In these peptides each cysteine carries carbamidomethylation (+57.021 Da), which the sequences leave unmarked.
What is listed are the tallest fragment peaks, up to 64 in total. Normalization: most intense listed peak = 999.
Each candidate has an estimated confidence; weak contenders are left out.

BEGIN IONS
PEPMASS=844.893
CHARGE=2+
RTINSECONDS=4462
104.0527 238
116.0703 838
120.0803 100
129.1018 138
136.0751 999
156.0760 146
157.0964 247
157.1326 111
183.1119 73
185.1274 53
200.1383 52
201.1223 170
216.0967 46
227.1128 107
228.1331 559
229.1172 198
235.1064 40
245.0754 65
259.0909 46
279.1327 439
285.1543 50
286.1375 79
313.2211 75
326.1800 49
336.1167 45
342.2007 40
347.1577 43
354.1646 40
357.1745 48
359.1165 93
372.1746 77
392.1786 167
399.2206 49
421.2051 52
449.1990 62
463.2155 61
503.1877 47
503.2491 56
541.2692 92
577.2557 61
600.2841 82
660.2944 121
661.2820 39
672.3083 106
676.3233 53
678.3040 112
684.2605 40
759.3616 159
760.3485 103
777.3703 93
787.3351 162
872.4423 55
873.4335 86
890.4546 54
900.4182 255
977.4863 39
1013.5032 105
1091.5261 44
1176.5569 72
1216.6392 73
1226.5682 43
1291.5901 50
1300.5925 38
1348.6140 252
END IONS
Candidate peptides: {"DLYANTVLSGGSTMYP": "confident, 99%"}
Modifications: none
Elemental formula: C74H113N17O26S
Calculated mass: 1687.7763 Da
Order not shown by the fragments: D1-L2, S12-M14
Peaks accounted for:
116.0703,y1
279.1327,y2
1226.5682,y12
229.1172,b2
392.1786,b3
463.2155,b4
577.2557,b5
678.3040,b6
777.3703,b7
890.4546,b8
977.4863,b9
1091.5261,b11
660.2944,b6-H2O
661.2820,b6-NH3
759.3616,b7-H2O
760.3485,b7-NH3
872.4423,b8-H2O
873.4335,b8-NH3
201.1223,a2
216.0967,int(NT)
235.1064,int(YA)
104.0527,Imm-M
136.0751,Imm-Y

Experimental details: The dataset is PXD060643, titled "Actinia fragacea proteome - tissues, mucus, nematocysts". Sampled organism(s): Actinia fragacea. The sample: extract: SDT buffer protein extract, trypsin digest. The protease used was trypsin. Spectra were acquired by HCD fragmentation; the instrument was Q Exactive HF.